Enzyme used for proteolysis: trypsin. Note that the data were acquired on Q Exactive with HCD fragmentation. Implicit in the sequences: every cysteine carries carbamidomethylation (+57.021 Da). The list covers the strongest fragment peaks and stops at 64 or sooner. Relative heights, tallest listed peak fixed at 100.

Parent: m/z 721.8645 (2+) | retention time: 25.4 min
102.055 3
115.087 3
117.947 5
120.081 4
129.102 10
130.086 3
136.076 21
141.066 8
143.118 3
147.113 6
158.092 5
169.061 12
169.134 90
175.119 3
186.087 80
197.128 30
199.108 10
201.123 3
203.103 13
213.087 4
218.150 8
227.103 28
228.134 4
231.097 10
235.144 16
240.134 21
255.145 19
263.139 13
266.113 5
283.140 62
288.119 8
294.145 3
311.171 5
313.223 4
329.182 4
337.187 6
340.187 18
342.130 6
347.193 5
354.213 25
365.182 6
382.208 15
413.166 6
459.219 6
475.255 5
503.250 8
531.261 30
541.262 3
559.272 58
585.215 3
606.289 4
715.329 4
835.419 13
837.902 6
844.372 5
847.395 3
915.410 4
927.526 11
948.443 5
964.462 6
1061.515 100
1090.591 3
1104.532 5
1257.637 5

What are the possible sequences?
1. ANPVPEIYPDEAK: very strong, 99%

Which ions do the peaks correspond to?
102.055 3 imm E
115.087 3 n/a
117.947 5 n/a
120.081 4 n/a
129.102 10 y1-H2O
130.086 3 y1-NH3
136.076 21 imm Y
141.066 8 n/a
143.118 3 n/a
147.113 6 y1
158.092 5 a2
169.061 12 b2-NH3
169.134 90 internal PV-CO
175.119 3 n/a
186.087 80 b2
197.128 30 internal PV
199.108 10 internal PE-CO
201.123 3 y2-NH3
203.103 13 n/a
213.087 4 internal PD
218.150 8 y2
227.103 28 internal PE
228.134 4 n/a
231.097 10 n/a
235.144 16 n/a
240.134 21 n/a
255.145 19 a3
263.139 13 n/a
266.113 5 b3-NH3
283.140 62 b3
288.119 8 n/a
294.145 3 n/a
311.171 5 internal NPV
313.223 4 n/a
329.182 4 y3-H2O
337.187 6 n/a
340.187 18 internal PEI
342.130 6 internal PDE
347.193 5 y3
354.213 25 a4
365.182 6 b4-NH3
382.208 15 b4
413.166 6 internal PDEA
459.219 6 n/a
475.255 5 n/a
503.250 8 internal PEIY
531.261 30 y9++
541.262 3 y5-H2O
559.272 58 y5
585.215 3 n/a
606.289 4 n/a
715.329 4 internal PEIYPD
835.419 13 y7
837.902 6 n/a
844.372 5 n/a
847.395 3 n/a
915.410 4 n/a
927.526 11 n/a
948.443 5 n/a
964.462 6 y8
1061.515 100 y9
1090.591 3 n/a
1104.532 5 n/a
1257.637 5 y11

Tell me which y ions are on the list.
y1, y2, y3, y5, y7, y8, y9 and y11.

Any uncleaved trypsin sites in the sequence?
Zero.

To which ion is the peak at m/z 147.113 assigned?
m/z 147.113 is assigned as y1, that is, the last residue (K), charge 1+.

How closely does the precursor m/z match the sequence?
Using the theoretical m/z of 721.8617, one obtains an error of +3.8 ppm.